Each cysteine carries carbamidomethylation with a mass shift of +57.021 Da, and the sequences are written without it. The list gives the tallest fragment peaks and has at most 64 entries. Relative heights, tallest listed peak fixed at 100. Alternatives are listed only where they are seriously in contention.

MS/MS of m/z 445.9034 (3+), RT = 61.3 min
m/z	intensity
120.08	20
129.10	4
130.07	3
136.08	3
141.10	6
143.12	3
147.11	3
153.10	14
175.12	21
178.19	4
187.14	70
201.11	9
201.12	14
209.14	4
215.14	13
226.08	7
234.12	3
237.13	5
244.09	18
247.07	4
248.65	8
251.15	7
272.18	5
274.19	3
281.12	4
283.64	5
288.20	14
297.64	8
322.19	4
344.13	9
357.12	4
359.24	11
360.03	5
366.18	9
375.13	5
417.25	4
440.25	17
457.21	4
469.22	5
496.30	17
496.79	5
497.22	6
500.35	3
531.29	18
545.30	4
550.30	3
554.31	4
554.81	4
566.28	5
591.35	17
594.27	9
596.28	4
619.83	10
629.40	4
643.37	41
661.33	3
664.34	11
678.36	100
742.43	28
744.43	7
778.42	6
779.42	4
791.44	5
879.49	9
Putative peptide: PMDLHVFHALR, probability 99%
PTMs: none
Molecular formula: C61H94N18O14S
Precursor error: -2.5 ppm
Explained intensity: 40%
Cleavages seen: 10 of 10
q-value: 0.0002
Protein match: Prolow-density lipoprotein receptor-related protein 1 (LRP1, Q07954)
Protein positions: 3275-3285
Observed mass: 1334.688 Da
Labelled peaks: 175.12 (y_1), 288.20 (y_2), 359.24 (y_3), 496.30 (y_4), 248.65 (y_4²⁺), 643.37 (y_5), 322.19 (y_5²⁺), 742.43 (y_6), 879.49 (y_7), 440.25 (y_7²⁺), 496.79 (y_8²⁺), 554.31 (y_9²⁺), 619.83 (y_10²⁺), 344.13 (b_3), 457.21 (b_4), 594.27 (b_5), 297.64 (b_5²⁺), 545.30 (y_9-H2O²⁺), 201.11 (a_2), 566.28 (a_5), 366.18 (int(DLH)), 497.22 (int(MDLH)), 120.08 (imm. F), 554.81 (y_9²⁺ 13C)

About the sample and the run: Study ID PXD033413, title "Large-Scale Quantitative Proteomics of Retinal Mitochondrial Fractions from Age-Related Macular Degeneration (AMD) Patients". The origin of the sample is Homo sapiens. Recorded for this sample: material: retinal pigment epithelium, organelle-enriched fraction; clinical group: early AMD (Minnesota Grading System stage 2). Proteins were digested with trypsin. Instrument used: Orbitrap Fusion Lumos.